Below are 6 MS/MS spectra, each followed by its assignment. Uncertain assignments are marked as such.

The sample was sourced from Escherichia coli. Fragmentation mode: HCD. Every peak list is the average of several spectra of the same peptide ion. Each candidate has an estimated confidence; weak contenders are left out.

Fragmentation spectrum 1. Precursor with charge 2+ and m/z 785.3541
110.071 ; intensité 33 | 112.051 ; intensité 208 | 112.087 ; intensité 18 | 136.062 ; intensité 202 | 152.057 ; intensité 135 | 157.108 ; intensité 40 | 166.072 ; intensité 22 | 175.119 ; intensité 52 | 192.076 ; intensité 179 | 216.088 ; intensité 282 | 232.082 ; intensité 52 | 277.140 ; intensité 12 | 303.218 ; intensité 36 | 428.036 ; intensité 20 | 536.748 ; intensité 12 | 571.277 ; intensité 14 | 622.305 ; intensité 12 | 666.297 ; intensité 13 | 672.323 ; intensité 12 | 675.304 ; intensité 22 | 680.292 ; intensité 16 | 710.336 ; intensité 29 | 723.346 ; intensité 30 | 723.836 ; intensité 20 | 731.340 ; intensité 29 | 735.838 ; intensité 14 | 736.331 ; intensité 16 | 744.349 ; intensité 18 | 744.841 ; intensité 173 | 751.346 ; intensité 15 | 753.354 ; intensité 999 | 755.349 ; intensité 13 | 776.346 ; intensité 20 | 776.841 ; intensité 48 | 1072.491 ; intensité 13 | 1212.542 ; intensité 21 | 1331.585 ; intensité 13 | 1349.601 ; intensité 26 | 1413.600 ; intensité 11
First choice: RHAQEEM[+15.9949]THMQR [0.90]
Peak labels:
110.071 ; intensité 33 imm H | 112.051 ; intensité 208 ? | 112.087 ; intensité 18 imm R-NH3 | 136.062 ; intensité 202 ? | 152.057 ; intensité 135 ? | 157.108 ; intensité 40 y1-H2O | 166.072 ; intensité 22 ? | 175.119 ; intensité 52 y1 | 192.076 ; intensité 179 ? | 216.088 ; intensité 282 ? | 232.082 ; intensité 52 ? | 277.140 ; intensité 12 b2-NH3 | 303.218 ; intensité 36 ? | 428.036 ; intensité 20 ? | 536.748 ; intensité 12 ? | 571.277 ; intensité 14 y4 | 622.305 ; intensité 12 b5 | 666.297 ; intensité 13 ? | 672.323 ; intensité 12 y5 | 675.304 ; intensité 22 ? | 680.292 ; intensité 16 ? | 710.336 ; intensité 29 ? | 723.346 ; intensité 30 a6 | 723.836 ; intensité 20 ? | 731.340 ; intensité 29 ? | 735.838 ; intensité 14 ? | 736.331 ; intensité 16 ? | 744.349 ; intensité 18 ? | 744.841 ; intensité 173 ? | 751.346 ; intensité 15 b6 | 753.354 ; intensité 999 prec-CH4SO++ | 755.349 ; intensité 13 ? | 776.346 ; intensité 20 prec-H2O++ | 776.841 ; intensité 48 prec-NH3++ | 1072.491 ; intensité 13 b9-CH4SO | 1212.542 ; intensité 21 y10-CH4SO | 1331.585 ; intensité 13 b11-CH4SO | 1349.601 ; intensité 26 y11-CH4SO | 1413.600 ; intensité 11 y11

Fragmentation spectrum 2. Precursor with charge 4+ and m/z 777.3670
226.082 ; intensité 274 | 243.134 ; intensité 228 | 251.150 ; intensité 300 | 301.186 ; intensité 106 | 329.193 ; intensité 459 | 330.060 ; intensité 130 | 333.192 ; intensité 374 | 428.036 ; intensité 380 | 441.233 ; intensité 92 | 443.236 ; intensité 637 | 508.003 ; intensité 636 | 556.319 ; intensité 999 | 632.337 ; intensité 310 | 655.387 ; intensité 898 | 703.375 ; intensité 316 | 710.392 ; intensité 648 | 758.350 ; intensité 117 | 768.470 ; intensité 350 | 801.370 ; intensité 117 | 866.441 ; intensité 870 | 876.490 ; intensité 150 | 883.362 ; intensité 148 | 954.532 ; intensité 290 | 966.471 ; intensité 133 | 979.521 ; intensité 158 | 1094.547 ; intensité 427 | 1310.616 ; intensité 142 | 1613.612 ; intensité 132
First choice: SHWSEQQQNNDN[+0.9840]GSPTLEVDALVLNPGR [0.55]; else SHWSEQQQN[+0.9840]NDNGSPTLEVDALVLNPGR [0.15]; else SHWSEQQQNN[+0.9840]DNGSPTLEVDALVLNPGR [0.15]
Too few site-determining ions to place the modification firmly.
Peak labels (top candidate):
226.082 ; intensité 274 ? | 243.134 ; intensité 228 ? | 251.150 ; intensité 300 ? | 301.186 ; intensité 106 ? | 329.193 ; intensité 459 y3 | 330.060 ; intensité 130 ? | 333.192 ; intensité 374 ? | 428.036 ; intensité 380 ? | 441.233 ; intensité 92 int PTLE | 443.236 ; intensité 637 y4 | 508.003 ; intensité 636 ? | 556.319 ; intensité 999 y5 | 632.337 ; intensité 310 ? | 655.387 ; intensité 898 y6 | 703.375 ; intensité 316 ? | 710.392 ; intensité 648 ? | 758.350 ; intensité 117 ? | 768.470 ; intensité 350 y7 | 801.370 ; intensité 117 ? | 866.441 ; intensité 870 ? | 876.490 ; intensité 150 ? | 883.362 ; intensité 148 b7 | 954.532 ; intensité 290 y9 | 966.471 ; intensité 133 ? | 979.521 ; intensité 158 ? | 1094.547 ; intensité 427 ? | 1310.616 ; intensité 142 ? | 1613.612 ; intensité 132 b14

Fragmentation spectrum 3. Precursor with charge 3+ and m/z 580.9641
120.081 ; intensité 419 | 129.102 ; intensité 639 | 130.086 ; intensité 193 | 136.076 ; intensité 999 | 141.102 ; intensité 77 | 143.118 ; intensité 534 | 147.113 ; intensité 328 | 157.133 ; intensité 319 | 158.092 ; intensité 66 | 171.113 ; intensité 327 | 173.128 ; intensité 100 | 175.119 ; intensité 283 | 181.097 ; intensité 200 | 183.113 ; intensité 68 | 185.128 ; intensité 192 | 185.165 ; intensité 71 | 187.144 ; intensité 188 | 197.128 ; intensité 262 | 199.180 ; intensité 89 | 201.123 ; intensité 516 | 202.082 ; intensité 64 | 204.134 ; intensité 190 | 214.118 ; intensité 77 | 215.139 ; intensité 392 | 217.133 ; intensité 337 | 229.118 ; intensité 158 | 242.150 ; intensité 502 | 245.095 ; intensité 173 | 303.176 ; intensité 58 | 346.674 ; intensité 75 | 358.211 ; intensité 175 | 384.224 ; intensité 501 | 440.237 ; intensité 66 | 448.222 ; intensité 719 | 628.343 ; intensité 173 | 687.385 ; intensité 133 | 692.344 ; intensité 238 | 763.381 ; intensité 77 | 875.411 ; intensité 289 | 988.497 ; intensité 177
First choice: SNKPFIYQAPFPM[+15.9949]GK [0.99]
Peak labels:
120.081 ; intensité 419 imm F | 129.102 ; intensité 639 y1-H2O | 130.086 ; intensité 193 y1-NH3 | 136.076 ; intensité 999 imm Y | 141.102 ; intensité 77 ? | 143.118 ; intensité 534 ? | 147.113 ; intensité 328 y1 | 157.133 ; intensité 319 ? | 158.092 ; intensité 66 ? | 171.113 ; intensité 327 ? | 173.128 ; intensité 100 ? | 175.119 ; intensité 283 ? | 181.097 ; intensité 200 ? | 183.113 ; intensité 68 ? | 185.128 ; intensité 192 ? | 185.165 ; intensité 71 ? | 187.144 ; intensité 188 ? | 197.128 ; intensité 262 ? | 199.180 ; intensité 89 ? | 201.123 ; intensité 516 ? | 202.082 ; intensité 64 b2 | 204.134 ; intensité 190 y2 | 214.118 ; intensité 77 b4++ | 215.139 ; intensité 392 ? | 217.133 ; intensité 337 ? | 229.118 ; intensité 158 ? | 242.150 ; intensité 502 ? | 245.095 ; intensité 173 ? | 303.176 ; intensité 58 ? | 346.674 ; intensité 75 y6++ | 358.211 ; intensité 175 int PFI | 384.224 ; intensité 501 y4-CH4SO | 440.237 ; intensité 66 ? | 448.222 ; intensité 719 y4 | 628.343 ; intensité 173 y6-CH4SO | 687.385 ; intensité 133 b6 | 692.344 ; intensité 238 y6 | 763.381 ; intensité 77 y7 | 875.411 ; intensité 289 ? | 988.497 ; intensité 177 ?

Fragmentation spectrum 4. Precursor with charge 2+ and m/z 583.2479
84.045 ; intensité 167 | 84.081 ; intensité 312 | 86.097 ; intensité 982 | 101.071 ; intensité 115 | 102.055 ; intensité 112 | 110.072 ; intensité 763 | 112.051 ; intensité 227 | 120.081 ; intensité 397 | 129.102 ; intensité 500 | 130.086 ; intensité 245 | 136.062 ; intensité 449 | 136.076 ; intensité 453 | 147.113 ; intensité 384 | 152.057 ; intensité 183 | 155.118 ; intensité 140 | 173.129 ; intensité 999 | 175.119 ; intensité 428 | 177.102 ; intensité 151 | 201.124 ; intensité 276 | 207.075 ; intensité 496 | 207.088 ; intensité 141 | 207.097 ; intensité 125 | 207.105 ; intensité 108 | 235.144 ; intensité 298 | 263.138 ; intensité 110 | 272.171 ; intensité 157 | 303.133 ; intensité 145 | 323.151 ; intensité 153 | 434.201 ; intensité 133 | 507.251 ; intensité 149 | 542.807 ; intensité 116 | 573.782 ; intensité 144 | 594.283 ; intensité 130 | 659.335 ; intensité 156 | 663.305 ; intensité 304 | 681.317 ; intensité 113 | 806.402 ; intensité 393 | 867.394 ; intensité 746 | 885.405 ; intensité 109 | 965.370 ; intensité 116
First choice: SIGFS[+79.9663]SSSTGR [0.98]
Peak labels:
84.045 ; intensité 167 ? | 84.081 ; intensité 312 ? | 86.097 ; intensité 982 imm L/I | 101.071 ; intensité 115 ? | 102.055 ; intensité 112 ? | 110.072 ; intensité 763 ? | 112.051 ; intensité 227 ? | 120.081 ; intensité 397 imm F | 129.102 ; intensité 500 ? | 130.086 ; intensité 245 ? | 136.062 ; intensité 449 ? | 136.076 ; intensité 453 ? | 147.113 ; intensité 384 ? | 152.057 ; intensité 183 ? | 155.118 ; intensité 140 ? | 173.129 ; intensité 999 a2 | 175.119 ; intensité 428 y1 | 177.102 ; intensité 151 ? | 201.124 ; intensité 276 b2 | 207.075 ; intensité 496 ? | 207.088 ; intensité 141 ? | 207.097 ; intensité 125 ? | 207.105 ; intensité 108 ? | 235.144 ; intensité 298 ? | 263.138 ; intensité 110 ? | 272.171 ; intensité 157 ? | 303.133 ; intensité 145 ? | 323.151 ; intensité 153 ? | 434.201 ; intensité 133 y9-H3PO4++ | 507.251 ; intensité 149 y5 | 542.807 ; intensité 116 ? | 573.782 ; intensité 144 ? | 594.283 ; intensité 130 y6 | 659.335 ; intensité 156 ? | 663.305 ; intensité 304 y7-H3PO4 | 681.317 ; intensité 113 ? | 806.402 ; intensité 393 ? | 867.394 ; intensité 746 y9-H3PO4 | 885.405 ; intensité 109 ? | 965.370 ; intensité 116 y9

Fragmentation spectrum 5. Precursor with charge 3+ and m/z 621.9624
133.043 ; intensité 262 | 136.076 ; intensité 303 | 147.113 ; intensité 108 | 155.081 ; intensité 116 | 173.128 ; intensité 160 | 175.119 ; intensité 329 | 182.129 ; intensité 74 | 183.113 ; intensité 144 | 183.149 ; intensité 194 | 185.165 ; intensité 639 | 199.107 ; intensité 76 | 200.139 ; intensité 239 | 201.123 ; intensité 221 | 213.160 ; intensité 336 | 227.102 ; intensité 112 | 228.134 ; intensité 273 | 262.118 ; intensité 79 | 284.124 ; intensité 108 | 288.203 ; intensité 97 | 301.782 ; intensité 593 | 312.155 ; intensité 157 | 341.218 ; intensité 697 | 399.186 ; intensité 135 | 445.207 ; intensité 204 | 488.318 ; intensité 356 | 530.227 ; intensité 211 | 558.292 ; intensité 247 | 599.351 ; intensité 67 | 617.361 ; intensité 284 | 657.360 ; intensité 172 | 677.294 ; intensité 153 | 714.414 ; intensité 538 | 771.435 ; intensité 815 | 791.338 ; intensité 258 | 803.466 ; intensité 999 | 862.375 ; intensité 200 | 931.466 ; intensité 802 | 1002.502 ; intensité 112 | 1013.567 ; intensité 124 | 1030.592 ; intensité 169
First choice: SPVDMFNAAC[+57.0215]GPESLIR [0.99]
Peak labels:
133.043 ; intensité 262 imm C(cam) | 136.076 ; intensité 303 ? | 147.113 ; intensité 108 ? | 155.081 ; intensité 116 ? | 173.128 ; intensité 160 ? | 175.119 ; intensité 329 y1 | 182.129 ; intensité 74 ? | 183.113 ; intensité 144 ? | 183.149 ; intensité 194 ? | 185.165 ; intensité 639 ? | 199.107 ; intensité 76 ? | 200.139 ; intensité 239 ? | 201.123 ; intensité 221 ? | 213.160 ; intensité 336 ? | 227.102 ; intensité 112 ? | 228.134 ; intensité 273 ? | 262.118 ; intensité 79 ? | 284.124 ; intensité 108 int GPE | 288.203 ; intensité 97 y2 | 301.782 ; intensité 593 ? | 312.155 ; intensité 157 int PVD | 341.218 ; intensité 697 ? | 399.186 ; intensité 135 b4 | 445.207 ; intensité 204 ? | 488.318 ; intensité 356 y4 | 530.227 ; intensité 211 b5 | 558.292 ; intensité 247 ? | 599.351 ; intensité 67 y5-H2O | 617.361 ; intensité 284 y5 | 657.360 ; intensité 172 ? | 677.294 ; intensité 153 b6 | 714.414 ; intensité 538 y6 | 771.435 ; intensité 815 y7 | 791.338 ; intensité 258 b7 | 803.466 ; intensité 999 ? | 862.375 ; intensité 200 b8 | 931.466 ; intensité 802 y8 | 1002.502 ; intensité 112 y9 | 1013.567 ; intensité 124 ? | 1030.592 ; intensité 169 ?

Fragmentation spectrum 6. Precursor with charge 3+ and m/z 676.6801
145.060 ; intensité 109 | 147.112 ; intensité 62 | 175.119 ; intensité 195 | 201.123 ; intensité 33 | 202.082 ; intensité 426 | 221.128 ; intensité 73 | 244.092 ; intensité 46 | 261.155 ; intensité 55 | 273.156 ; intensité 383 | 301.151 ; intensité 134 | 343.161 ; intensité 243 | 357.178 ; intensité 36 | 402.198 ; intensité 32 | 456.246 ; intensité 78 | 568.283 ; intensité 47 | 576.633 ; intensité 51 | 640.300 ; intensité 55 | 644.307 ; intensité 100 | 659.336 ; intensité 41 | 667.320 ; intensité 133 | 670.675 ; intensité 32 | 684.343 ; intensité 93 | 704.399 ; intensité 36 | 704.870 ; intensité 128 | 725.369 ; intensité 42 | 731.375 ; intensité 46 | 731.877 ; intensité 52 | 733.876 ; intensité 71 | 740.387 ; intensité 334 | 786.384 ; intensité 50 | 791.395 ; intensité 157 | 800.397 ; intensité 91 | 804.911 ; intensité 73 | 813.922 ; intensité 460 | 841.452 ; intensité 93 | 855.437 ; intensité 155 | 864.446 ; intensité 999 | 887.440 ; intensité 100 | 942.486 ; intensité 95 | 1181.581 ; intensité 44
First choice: SGGVTFAARPQDHSQKVN[+0.9840]K [0.98]
Peak labels:
145.060 ; intensité 109 b2 | 147.112 ; intensité 62 y1 | 175.119 ; intensité 195 ? | 201.123 ; intensité 33 int VT | 202.082 ; intensité 426 b3 | 221.128 ; intensité 73 ? | 244.092 ; intensité 46 int QD | 261.155 ; intensité 55 ? | 273.156 ; intensité 383 a4 | 301.151 ; intensité 134 b4 | 343.161 ; intensité 243 ? | 357.178 ; intensité 36 ? | 402.198 ; intensité 32 b5 | 456.246 ; intensité 78 ? | 568.283 ; intensité 47 ? | 576.633 ; intensité 51 ? | 640.300 ; intensité 55 ? | 644.307 ; intensité 100 ? | 659.336 ; intensité 41 ? | 667.320 ; intensité 133 ? | 670.675 ; intensité 32 prec-H2O+++ | 684.343 ; intensité 93 ? | 704.399 ; intensité 36 y6 | 704.870 ; intensité 128 y12++ | 725.369 ; intensité 42 ? | 731.375 ; intensité 46 y13-H2O++ | 731.877 ; intensité 52 y13-NH3++ | 733.876 ; intensité 71 ? | 740.387 ; intensité 334 y13++ | 786.384 ; intensité 50 ? | 791.395 ; intensité 157 ? | 800.397 ; intensité 91 ? | 804.911 ; intensité 73 y14-H2O++ | 813.922 ; intensité 460 y14++ | 841.452 ; intensité 93 y7 | 855.437 ; intensité 155 y15-H2O++ | 864.446 ; intensité 999 y15++ | 887.440 ; intensité 100 ? | 942.486 ; intensité 95 y17++ | 1181.581 ; intensité 44 y10